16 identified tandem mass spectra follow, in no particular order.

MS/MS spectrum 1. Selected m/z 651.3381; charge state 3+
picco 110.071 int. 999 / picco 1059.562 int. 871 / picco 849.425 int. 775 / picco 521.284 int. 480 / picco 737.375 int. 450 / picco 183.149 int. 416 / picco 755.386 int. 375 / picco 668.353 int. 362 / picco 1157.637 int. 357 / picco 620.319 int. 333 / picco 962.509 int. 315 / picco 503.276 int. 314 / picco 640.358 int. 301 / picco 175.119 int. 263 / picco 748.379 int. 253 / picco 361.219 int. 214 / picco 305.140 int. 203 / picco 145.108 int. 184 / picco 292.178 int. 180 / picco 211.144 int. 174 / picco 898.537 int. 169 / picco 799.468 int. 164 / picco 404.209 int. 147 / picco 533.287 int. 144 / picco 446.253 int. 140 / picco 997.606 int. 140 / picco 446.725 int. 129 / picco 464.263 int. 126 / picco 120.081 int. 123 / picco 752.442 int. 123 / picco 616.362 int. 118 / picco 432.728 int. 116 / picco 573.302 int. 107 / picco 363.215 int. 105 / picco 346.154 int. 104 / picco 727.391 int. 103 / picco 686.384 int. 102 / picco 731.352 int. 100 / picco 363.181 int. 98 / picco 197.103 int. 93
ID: [+144.1021]-FATGFSHPLTQSAVMGR isolated at M+1
Probability: 99%
Assignments:
H immonium: 110.071
F immonium: 120.081
intact tag: 145.108
y1: 175.119
internal PL-CO: 183.149
internal PL: 211.144
b1: 292.178
y3-NH3: 346.154
y3: 363.181
b2: 363.215
b3-H2O: 446.253
b7²⁺: 446.725
b3: 464.263
b4-H2O: 503.276
b4: 521.284
y5: 533.287
y6: 620.319
a5: 640.358
b5: 668.353
a6: 727.391
y7-NH3: 731.352
b6-H2O: 737.375
y7: 748.379
b6: 755.386
y8: 849.425
y9: 962.509
y10: 1059.562

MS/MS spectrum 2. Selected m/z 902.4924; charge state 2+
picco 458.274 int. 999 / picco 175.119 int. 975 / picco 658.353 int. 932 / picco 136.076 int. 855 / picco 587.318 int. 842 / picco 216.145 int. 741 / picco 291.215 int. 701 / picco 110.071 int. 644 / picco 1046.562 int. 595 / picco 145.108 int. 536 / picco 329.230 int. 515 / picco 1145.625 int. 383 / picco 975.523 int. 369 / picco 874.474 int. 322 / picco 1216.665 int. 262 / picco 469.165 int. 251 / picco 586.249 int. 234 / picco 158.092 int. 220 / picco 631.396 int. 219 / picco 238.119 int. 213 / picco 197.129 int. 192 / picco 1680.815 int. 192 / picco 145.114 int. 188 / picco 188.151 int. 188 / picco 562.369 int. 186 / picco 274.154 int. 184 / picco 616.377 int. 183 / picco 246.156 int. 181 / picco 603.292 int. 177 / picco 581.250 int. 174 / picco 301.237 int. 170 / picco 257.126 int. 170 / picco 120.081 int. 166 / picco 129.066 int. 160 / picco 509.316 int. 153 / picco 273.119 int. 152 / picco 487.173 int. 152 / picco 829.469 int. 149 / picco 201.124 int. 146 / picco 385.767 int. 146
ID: [+144.1021]-ALEEAVATGTLNLSNR isolated at M+1
Probability: 99%
Assignments:
intact tag: 145.108
y1-NH3: 158.092
y1: 175.119
a1: 188.151
internal LS: 201.124
b1: 216.145
a2: 301.237
b2: 329.230
b3: 458.274
b4: 587.318
b5: 658.353
y8: 874.474
y9: 975.523
y10: 1046.562
y11: 1145.625
y12: 1216.665

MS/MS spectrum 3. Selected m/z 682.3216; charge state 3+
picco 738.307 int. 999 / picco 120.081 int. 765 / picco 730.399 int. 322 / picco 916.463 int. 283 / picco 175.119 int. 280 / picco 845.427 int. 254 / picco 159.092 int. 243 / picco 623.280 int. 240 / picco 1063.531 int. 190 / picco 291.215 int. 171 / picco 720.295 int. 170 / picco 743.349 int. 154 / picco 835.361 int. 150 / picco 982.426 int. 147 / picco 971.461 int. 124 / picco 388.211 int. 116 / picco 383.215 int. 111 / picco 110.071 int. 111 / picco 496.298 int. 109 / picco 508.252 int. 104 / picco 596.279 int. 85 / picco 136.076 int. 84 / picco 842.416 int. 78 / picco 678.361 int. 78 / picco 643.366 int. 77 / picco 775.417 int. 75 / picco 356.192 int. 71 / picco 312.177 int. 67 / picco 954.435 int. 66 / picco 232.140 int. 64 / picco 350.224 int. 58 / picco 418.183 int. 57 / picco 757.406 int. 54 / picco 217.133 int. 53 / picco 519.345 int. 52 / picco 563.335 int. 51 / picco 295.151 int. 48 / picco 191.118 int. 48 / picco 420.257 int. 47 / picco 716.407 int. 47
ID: [+144.1021]-SFEDDPFFADSFLAHR
Probability: 99%
Assignments:
H immonium: 110.071
F immonium: 120.081
y1: 175.119
b1: 232.140
y2-NH3: 295.151
y2: 312.177
y3: 383.215
y4: 496.298
b3: 508.252
b4: 623.280
y5: 643.366
b5-H2O: 720.295
y6: 730.399
b5: 738.307
b6: 835.361
y7: 845.427
y8: 916.463
a7: 954.435
b7: 982.426
y9: 1063.531

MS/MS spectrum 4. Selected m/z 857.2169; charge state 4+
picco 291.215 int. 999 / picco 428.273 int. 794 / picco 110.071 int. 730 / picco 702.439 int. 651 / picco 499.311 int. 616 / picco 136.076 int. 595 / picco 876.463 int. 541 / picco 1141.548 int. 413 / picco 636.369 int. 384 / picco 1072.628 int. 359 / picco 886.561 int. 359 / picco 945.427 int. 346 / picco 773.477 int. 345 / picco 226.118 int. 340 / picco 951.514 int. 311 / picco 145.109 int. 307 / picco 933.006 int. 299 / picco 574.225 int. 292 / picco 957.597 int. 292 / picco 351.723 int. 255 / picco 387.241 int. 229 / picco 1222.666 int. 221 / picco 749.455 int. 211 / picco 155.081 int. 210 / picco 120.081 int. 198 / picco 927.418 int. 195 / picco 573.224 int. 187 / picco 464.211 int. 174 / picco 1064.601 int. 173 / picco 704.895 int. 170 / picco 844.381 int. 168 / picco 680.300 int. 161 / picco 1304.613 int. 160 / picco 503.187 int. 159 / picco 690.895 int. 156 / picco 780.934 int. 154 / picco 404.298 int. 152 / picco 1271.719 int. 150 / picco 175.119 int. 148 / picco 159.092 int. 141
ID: [+144.1021]-K[+144.1021]VADALAN[+0.9840]AAGHLDDLPGALSALSDLHAHK[+144.1021] isolated at M+1
Probability: 90%
Assignments:
H immonium: 110.071
intact tag: 145.109
internal PG: 155.081
internal PGA: 226.118
y1: 291.215
b4²⁺: 351.723
b5²⁺: 387.241
y2: 428.273
y3: 499.311
y4: 636.369
b4: 702.439
b12²⁺: 704.895
y5: 749.455
b5: 773.477
y14²⁺: 780.934
b15²⁺: 876.463
b6: 886.561
b16²⁺: 933.006
y7: 951.514
b7: 957.597
y8: 1064.601
b8: 1072.628
y10: 1222.666
b11: 1271.719

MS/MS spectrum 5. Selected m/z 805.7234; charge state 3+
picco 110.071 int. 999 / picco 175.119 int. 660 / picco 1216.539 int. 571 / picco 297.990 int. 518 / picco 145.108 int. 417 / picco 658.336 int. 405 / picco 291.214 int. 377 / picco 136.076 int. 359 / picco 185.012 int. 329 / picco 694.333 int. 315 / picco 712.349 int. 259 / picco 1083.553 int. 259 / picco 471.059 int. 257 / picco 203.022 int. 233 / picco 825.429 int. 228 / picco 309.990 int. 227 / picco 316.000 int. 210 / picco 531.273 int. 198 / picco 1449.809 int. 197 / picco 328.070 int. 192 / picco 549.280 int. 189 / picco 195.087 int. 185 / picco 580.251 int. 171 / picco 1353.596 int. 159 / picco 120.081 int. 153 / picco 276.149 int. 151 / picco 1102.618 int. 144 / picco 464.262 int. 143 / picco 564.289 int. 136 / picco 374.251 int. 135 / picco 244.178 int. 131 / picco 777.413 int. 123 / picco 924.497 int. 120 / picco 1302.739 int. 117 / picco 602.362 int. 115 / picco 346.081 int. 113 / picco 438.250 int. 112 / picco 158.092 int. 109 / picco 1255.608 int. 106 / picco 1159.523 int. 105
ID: [+144.1021]-MVSSYLVHHGYC[+57.0215]ATAEAFAR isolated at M+1
Probability: 99%
Assignments:
H immonium: 110.071
F immonium: 120.081
Y immonium: 136.076
intact tag: 145.108
y1-NH3: 158.092
y1: 175.119
internal HG: 195.087
b1: 276.149
y4: 464.262
b4: 549.280
b5-H2O: 694.333
b5: 712.349
b6: 825.429
b7: 924.497
y10: 1159.523
y11: 1216.539
y12: 1353.596

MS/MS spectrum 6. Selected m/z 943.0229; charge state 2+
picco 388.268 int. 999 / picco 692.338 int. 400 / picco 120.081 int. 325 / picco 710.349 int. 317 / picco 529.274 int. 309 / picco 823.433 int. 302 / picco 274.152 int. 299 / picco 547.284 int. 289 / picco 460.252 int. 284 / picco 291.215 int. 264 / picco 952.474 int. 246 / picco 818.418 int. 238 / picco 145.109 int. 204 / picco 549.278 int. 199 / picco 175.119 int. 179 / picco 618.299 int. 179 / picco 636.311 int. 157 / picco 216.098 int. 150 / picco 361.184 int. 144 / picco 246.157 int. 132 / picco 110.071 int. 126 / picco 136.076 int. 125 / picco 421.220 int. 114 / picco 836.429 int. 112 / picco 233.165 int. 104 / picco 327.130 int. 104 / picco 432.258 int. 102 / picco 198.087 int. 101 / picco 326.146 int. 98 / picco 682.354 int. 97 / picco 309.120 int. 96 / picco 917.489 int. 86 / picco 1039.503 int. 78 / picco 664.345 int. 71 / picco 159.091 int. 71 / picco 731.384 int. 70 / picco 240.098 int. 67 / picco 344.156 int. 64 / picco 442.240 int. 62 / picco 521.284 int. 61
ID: [+144.1021]-EFQSLSVFIDSVPK[+144.1021] isolated at M+1
Probability: 99%
Assignments:
F immonium: 120.081
intact tag: 145.109
internal QS-H2O: 198.087
internal QS: 216.098
a1: 246.157
b1: 274.152
y1: 291.215
y2: 388.268
b2: 421.220
a3: 521.284
b3: 549.278
b4-H2O: 618.299
b4: 636.311
b5-H2O: 731.384
b6-H2O: 818.418
b6: 836.429
b7-H2O: 917.489

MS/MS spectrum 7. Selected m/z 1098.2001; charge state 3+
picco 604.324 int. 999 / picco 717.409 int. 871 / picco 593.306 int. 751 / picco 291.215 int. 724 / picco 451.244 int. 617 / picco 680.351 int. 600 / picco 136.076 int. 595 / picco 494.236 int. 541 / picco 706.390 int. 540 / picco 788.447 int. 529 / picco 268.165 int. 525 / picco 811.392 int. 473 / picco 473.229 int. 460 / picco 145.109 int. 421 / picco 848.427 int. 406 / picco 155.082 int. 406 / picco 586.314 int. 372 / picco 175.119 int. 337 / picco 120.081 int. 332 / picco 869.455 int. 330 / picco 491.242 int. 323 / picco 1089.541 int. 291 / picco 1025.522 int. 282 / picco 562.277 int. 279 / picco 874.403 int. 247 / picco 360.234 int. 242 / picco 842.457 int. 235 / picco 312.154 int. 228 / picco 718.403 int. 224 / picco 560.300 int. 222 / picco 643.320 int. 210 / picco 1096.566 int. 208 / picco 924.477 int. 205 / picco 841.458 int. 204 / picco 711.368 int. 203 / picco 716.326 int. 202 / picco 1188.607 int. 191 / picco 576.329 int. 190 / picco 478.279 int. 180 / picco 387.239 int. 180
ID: [+144.1021]-MNTLLAN[+0.9840]GEVPGLFEGDEYATLMTQC[+57.0215]K[+144.1021] isolated at M+1
Probability: 90%
Assignments:
F immonium: 120.081
Y immonium: 136.076
intact tag: 145.109
internal PG: 155.082
internal PGL: 268.165
y1: 291.215
y2: 451.244
b3-H2O: 473.229
b3: 491.242
y3-NH3: 562.277
a4: 576.329
b4-H2O: 586.314
b4: 604.324
y4: 680.351
b5: 717.409
b6: 788.447
y5: 811.392
y6: 924.477
y7: 1025.522
b9: 1089.541
y8: 1096.566
b10: 1188.607

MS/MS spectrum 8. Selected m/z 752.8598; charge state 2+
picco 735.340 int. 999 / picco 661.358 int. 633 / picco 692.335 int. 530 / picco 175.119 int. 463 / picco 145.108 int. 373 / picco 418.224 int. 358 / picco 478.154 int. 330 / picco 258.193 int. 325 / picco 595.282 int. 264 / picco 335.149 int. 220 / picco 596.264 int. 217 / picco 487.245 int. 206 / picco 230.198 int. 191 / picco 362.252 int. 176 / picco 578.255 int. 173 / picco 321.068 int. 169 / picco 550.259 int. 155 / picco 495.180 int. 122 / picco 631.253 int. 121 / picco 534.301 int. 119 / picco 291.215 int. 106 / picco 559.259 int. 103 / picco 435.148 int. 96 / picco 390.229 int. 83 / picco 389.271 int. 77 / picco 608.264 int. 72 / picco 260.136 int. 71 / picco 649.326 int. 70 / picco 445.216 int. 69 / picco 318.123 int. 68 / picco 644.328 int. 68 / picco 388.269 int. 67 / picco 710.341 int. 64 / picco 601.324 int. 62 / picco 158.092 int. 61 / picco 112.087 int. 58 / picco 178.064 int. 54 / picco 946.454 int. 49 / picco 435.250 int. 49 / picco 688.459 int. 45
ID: [+144.1021]-DANNPAEN[+0.9840]GDAK[+144.1021]
Probability: 85%
Other candidates: another sequence or form 15%
Assignments:
intact tag: 145.108
b1: 260.136
y1: 291.215
y2: 362.252
b3: 445.216
y4: 534.301
b4: 559.259
y5: 649.326
y8: 946.454

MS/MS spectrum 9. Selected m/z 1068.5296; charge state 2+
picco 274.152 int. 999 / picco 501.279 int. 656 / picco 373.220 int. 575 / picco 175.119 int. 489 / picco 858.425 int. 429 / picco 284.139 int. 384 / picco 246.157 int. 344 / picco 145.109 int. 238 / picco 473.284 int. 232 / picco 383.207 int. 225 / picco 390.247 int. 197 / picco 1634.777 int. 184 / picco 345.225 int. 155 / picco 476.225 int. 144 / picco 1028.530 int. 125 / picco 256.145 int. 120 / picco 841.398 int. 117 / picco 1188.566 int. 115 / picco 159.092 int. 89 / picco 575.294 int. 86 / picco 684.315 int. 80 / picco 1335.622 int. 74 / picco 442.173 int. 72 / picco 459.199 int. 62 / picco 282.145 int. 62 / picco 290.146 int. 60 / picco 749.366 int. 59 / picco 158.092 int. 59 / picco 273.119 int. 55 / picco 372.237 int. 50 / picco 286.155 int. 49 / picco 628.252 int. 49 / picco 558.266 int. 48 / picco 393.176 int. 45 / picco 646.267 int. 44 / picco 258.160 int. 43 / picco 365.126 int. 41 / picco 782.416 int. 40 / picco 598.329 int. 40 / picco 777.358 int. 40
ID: [+144.1021]-EVQPTTFC[+57.0215]GIPWVWDR isolated at M+1
Probability: 99%
Assignments:
intact tag: 145.109
y1-NH3: 158.092
W immonium: 159.092
y1: 175.119
a1: 246.157
internal PW-CO: 256.145
internal WV-CO: 258.160
y2-NH3: 273.119
b1: 274.152
internal PW: 284.139
internal WV: 286.155
y2: 290.146
a2: 345.225
internal FC[+57.0215]G: 365.126
b2: 373.220
internal PWV: 383.207
y3-NH3: 459.199
a3: 473.284
y3: 476.225
b3: 501.279
y4-NH3: 558.266
y4: 575.294
b4: 598.329
internal PWVWD: 684.315
b6-H2O: 782.416
y6-NH3: 841.398
y6: 858.425
y8: 1028.530
y9: 1188.566
y10: 1335.622
y13: 1634.777

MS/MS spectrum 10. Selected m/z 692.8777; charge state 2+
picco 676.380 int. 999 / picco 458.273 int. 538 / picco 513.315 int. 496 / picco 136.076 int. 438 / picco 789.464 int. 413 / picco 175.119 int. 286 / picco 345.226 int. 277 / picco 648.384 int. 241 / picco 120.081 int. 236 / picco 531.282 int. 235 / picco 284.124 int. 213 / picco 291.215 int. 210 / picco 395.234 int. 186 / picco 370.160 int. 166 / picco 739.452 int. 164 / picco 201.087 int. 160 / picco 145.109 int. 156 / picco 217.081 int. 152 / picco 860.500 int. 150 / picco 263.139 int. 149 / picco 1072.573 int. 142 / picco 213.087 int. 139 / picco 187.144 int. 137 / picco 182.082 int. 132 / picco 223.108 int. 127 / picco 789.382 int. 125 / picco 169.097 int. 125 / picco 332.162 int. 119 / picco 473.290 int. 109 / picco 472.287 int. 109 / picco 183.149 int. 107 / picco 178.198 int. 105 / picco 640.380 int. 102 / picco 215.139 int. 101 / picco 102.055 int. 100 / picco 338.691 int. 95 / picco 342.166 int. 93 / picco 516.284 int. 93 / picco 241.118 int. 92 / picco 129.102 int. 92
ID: [+144.1021]-SIPAYLAETLY
Probability: 99%
Assignments:
E immonium: 102.055
Y immonium: 136.076
intact tag: 145.109
y1: 182.082
internal PAY: 332.162
b2: 345.226
b4: 513.315
internal PAYLA: 516.284
a5: 648.384
b5: 676.380
b6: 789.464
b7: 860.500
b9-H2O: 1072.573

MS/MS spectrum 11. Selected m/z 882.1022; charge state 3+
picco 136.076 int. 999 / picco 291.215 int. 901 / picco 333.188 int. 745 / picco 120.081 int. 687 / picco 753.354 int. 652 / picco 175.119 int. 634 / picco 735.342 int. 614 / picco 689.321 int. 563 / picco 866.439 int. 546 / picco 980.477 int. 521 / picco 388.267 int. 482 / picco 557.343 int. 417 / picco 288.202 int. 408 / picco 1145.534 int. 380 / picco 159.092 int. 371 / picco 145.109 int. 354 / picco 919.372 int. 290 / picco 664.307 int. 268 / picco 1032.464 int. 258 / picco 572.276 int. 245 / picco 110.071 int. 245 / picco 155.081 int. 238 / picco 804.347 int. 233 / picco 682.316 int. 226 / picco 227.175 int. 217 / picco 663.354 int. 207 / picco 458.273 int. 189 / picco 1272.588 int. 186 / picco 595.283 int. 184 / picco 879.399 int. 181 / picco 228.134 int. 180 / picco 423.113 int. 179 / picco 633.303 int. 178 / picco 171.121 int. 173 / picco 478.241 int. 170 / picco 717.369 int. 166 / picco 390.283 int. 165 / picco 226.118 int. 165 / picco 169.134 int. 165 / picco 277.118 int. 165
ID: [+144.1021]-SFSESAINYEIIIIDDGSPDGTR isolated at M+1
Probability: 99%
Assignments:
F immonium: 120.081
Y immonium: 136.076
intact tag: 145.109
y1: 175.119
internal II: 227.175
internal IN: 228.134
y3: 333.188
b4: 595.283
b5-H2O: 664.307
b5: 682.316
y7: 689.321
b6-H2O: 735.342
b6: 753.354
y8: 804.347
b7: 866.439
y9: 919.372
b8: 980.477
y10: 1032.464
y11: 1145.534
b10: 1272.588

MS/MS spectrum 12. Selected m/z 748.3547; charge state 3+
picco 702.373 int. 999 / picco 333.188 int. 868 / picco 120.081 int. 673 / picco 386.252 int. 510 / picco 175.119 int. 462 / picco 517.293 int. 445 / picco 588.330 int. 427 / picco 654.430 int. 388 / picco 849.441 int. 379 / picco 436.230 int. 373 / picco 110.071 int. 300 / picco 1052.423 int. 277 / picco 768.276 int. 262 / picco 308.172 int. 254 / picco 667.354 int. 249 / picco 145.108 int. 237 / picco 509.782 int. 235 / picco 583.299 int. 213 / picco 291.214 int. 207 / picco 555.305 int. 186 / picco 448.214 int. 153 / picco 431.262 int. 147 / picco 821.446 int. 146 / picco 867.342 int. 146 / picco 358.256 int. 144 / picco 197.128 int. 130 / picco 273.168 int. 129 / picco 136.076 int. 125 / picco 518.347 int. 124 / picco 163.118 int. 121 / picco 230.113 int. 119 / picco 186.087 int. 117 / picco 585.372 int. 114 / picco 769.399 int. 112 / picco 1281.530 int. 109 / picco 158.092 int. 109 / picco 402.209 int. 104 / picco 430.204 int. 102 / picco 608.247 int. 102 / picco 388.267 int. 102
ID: [+144.1021]-GALMANFLTQGQVC[+57.0215]C[+57.0215]N[+0.9840]GTR
Probability: 99%
Assignments:
F immonium: 120.081
intact tag: 145.108
y1-NH3: 158.092
y1: 175.119
internal AN: 186.087
internal TQ: 230.113
b2: 273.168
y3: 333.188
a3: 358.256
b3: 386.252
y4-H2O: 430.204
y4: 448.214
b4: 517.293
b5: 588.330
y5: 608.247
b6: 702.373
y6: 768.276
a7: 821.446
b7: 849.441
y7: 867.342
y9: 1052.423
y11: 1281.530

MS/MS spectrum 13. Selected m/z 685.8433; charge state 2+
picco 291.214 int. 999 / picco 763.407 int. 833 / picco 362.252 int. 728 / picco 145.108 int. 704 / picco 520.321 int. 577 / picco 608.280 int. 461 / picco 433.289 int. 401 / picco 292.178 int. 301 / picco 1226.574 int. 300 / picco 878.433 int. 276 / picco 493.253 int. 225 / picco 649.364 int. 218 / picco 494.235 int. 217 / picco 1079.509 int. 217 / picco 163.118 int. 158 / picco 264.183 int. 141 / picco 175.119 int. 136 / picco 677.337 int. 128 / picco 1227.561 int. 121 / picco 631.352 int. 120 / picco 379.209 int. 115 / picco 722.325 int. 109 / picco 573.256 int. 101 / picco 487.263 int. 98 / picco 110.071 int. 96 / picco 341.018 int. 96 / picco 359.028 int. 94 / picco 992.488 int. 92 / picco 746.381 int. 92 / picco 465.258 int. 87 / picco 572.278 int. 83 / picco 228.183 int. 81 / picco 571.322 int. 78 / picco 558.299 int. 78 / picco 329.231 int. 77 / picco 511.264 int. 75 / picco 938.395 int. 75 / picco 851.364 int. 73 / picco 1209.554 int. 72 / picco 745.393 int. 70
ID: [+144.1021]-FSNN[+0.9840]NESAAK[+144.1021]
Probability: 99%
Assignments:
intact tag: 145.108
a1: 264.183
y1: 291.214
b1: 292.178
y2: 362.252
b2: 379.209
y3: 433.289
a3: 465.258
b3: 493.253
y4: 520.321
b4: 608.280
y5-H2O: 631.352
y5: 649.364
b5: 722.325
y6-H2O: 745.393
y6-NH3: 746.381
y6: 763.407
b6: 851.364
y7: 878.433
b7: 938.395
y9: 1079.509

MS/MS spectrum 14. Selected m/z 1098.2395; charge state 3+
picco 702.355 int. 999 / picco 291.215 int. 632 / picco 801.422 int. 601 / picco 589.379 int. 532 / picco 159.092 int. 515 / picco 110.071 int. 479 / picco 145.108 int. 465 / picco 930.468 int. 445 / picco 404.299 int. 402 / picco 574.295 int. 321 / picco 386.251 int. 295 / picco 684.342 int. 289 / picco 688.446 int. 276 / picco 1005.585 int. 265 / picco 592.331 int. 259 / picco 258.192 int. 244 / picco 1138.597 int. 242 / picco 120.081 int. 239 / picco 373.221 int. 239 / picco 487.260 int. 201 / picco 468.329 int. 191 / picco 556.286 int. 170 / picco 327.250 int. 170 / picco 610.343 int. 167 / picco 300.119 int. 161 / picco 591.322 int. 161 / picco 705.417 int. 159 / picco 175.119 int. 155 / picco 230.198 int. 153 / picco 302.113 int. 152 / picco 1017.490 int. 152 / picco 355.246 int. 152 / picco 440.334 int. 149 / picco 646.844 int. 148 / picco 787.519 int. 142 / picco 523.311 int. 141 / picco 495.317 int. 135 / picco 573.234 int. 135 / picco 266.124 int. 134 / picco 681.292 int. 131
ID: [+144.1021]-IQHSITAQDHQPTPDSC[+57.0215]IISMVVGQLK[+144.1021] isolated at M+1
Probability: 99%
Assignments:
H immonium: 110.071
intact tag: 145.108
a1: 230.198
b1: 258.192
internal QH: 266.124
y1: 291.215
internal PDS: 300.119
b2: 386.251
y2: 404.299
a3: 495.317
b3: 523.311
internal PDSC[+57.0215]I: 573.234
y4: 589.379
b4-H2O: 592.331
b4: 610.343
y5: 688.446
b11²⁺: 702.355
b5-H2O: 705.417
y6: 787.519
b13²⁺: 801.422
y8: 1005.585
b9: 1138.597

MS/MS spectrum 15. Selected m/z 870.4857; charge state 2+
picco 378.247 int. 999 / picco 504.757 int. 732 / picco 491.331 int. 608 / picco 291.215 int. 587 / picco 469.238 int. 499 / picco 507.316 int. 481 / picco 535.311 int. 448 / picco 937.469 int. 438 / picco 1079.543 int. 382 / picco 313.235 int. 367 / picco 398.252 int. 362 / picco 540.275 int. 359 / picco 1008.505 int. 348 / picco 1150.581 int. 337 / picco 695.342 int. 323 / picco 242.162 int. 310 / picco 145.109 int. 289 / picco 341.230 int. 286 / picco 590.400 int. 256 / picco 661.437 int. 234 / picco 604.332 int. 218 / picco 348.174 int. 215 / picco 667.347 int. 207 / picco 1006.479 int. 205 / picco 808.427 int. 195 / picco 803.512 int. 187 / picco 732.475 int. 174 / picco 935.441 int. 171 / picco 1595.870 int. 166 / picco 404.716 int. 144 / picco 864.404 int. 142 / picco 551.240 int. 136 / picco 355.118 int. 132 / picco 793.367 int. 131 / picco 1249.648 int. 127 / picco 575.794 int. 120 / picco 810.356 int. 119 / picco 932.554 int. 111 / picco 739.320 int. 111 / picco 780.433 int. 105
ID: [+144.1021]-PVGHC[+57.0215]LEAAAVLSK[+144.1021]
Probability: 99%
Assignments:
intact tag: 145.109
b1: 242.162
y1: 291.215
a2: 313.235
b2: 341.230
internal GHC[+57.0215]: 355.118
y2: 378.247
b3: 398.252
b7²⁺: 469.238
y3: 491.331
b8²⁺: 504.757
a4: 507.316
b4: 535.311
b9²⁺: 540.275
b10²⁺: 575.794
y4: 590.400
y5: 661.437
a5: 667.347
b5: 695.342
y6: 732.475
a6: 780.433
y7: 803.512
b6: 808.427
y8: 932.554
b7: 937.469
b8: 1008.505
b9: 1079.543
b10: 1150.581
b11: 1249.648

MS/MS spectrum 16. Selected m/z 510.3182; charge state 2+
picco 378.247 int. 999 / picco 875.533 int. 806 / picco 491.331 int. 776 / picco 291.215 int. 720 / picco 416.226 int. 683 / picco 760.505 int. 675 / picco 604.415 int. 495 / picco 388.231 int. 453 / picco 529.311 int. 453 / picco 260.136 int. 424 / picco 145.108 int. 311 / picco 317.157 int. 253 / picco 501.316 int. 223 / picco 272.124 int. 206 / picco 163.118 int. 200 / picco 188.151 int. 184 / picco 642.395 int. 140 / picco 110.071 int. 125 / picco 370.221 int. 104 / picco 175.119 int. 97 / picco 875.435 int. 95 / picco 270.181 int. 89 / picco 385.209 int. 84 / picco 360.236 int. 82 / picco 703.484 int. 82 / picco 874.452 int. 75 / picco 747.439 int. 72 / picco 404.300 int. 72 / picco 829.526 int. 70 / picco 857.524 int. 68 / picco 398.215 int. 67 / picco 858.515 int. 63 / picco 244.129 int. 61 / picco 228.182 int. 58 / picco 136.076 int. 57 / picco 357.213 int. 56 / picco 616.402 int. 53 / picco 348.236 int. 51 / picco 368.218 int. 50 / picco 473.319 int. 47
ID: [+144.1021]-N[+0.9840]GVILSK[+144.1021]
Probability: 99%
Assignments:
intact tag: 145.108
b1: 260.136
internal GVI: 270.181
y1: 291.215
b2: 317.157
y2-H2O: 360.236
y2: 378.247
a3: 388.231
b3-H2O: 398.215
b3: 416.226
y3-H2O: 473.319
y3: 491.331
p-H2O²⁺: 501.316
b4: 529.311
y4: 604.415
b5: 642.395
y5: 703.484
y6: 760.505

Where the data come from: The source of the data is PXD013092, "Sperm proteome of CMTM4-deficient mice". Sample origin: Mus musculus. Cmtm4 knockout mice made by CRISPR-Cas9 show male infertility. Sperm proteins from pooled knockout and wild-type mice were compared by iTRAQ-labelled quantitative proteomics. Recorded for this sample: material: sperm; itraq mix: Cmtm4 knockout and wild type. enzyme=trypsin. Tandem mass spectra were obtained on Q Exactive.